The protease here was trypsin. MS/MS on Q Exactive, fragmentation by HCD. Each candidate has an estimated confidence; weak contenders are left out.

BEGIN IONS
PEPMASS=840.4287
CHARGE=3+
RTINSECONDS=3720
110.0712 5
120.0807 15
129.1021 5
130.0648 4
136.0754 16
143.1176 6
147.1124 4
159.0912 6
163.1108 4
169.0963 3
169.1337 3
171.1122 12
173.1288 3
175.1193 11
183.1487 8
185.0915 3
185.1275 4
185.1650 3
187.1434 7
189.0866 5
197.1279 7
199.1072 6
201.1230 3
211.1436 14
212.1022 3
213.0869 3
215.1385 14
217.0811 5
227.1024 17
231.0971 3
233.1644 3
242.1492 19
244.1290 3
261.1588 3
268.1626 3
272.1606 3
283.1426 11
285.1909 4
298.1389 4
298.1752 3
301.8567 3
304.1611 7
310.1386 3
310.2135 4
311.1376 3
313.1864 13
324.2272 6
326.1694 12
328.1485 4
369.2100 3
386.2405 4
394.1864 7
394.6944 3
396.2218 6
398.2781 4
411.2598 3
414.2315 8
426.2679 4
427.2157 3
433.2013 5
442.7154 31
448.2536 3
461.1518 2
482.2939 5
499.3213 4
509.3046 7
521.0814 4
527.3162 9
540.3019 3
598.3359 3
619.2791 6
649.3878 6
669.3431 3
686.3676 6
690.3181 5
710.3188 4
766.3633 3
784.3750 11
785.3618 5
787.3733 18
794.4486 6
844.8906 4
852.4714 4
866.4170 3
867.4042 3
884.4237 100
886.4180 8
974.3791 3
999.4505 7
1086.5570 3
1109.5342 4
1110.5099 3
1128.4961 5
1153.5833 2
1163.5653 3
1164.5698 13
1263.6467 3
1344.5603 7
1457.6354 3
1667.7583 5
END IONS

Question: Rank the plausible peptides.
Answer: GLAALTPEVPLLSEEDPPAWEER (prob. 99%)

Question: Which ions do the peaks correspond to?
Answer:
y1 175.1193
y2 304.1611
y3 433.2013
y4 619.2791
y5 690.3181
y6 787.3733
y6^2 394.1864
y7 884.4237
y7^2 442.7154
y8 999.4505
y9 1128.4961
y11 1344.5603
y12 1457.6354
y14 1667.7583
b2 171.1122
b3 242.1492
b4 313.1864
b5 426.2679
b6 527.3162
b9 852.4714
y7-H2O 866.4170
y7-NH3 867.4042
b6-H2O 509.3046
a2 143.1176
a4 285.1909
a5 398.2781
a6 499.3213
int PA 169.0963
int VP-CO 169.1337
int LS-CO 173.1288
int PL-CO 183.1487
int DP-CO 185.0915
int LA 185.1275
int LT-CO 187.1434
int SE-CO 189.0866
int VP 197.1279
int TP 199.1072
int LS 201.1230
int PL 211.1436
int DP 213.0869
int LT 215.1385
int SE 217.0811
int PE 227.1024
int DPP 310.1386
int VPL 310.2135
int PLL 324.2272
int PEV 326.1694
int TPE 328.1485
int PLLS 411.2598
int TPEV 427.2157
int SEED 461.1518
int PLLSE 540.3019
int PEVPLL 649.3878
int PLLSEE 669.3431
imm. W 159.0912

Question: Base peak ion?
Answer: The signal at m/z 884.4237 is annotated y7: the last 7 residues (PPAWEER), charge 1+.